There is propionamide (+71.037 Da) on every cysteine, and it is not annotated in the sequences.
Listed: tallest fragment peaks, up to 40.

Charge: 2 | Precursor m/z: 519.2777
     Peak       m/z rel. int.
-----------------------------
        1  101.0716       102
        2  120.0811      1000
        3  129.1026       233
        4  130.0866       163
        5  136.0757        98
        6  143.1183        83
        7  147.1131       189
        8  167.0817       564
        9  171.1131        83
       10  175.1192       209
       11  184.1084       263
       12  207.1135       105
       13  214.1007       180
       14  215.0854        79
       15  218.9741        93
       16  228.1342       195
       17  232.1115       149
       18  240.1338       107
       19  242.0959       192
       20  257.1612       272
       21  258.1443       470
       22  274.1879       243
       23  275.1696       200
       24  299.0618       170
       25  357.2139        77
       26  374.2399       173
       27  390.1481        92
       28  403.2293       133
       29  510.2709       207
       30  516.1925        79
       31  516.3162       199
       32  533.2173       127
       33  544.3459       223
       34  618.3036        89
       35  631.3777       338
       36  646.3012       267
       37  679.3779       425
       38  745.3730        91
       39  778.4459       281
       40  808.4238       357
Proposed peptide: QMFSGLVQK 99%
Calculated monoisotopic mass: 1036.5376 Da
Backbone bonds with an ion: 6 of 8
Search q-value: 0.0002
Order not fixed by the main ion series: Q1-M2, G5-L6
Labelled peaks:
mz,ion
147.1131,y1
275.1696,y2
374.2399,y3
544.3459,y5
631.3777,y6
778.4459,y7
129.1026,y1-18
130.0866,y1-17
257.1612,y2-18
258.1443,y2-17
357.2139,y3-17
242.0959,b2-18
390.1481,b3-17
533.2173,b5-18
646.3012,b6-18
745.3730,b7-18
101.0716,a1
232.1115,a2
510.2709,prec-18^2
143.1183,internal GL-28
171.1131,internal GL
228.1342,internal VQ
120.0811,imm. F

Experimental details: The enzyme used for digestion was trypsin. Which instrument? Q Exactive.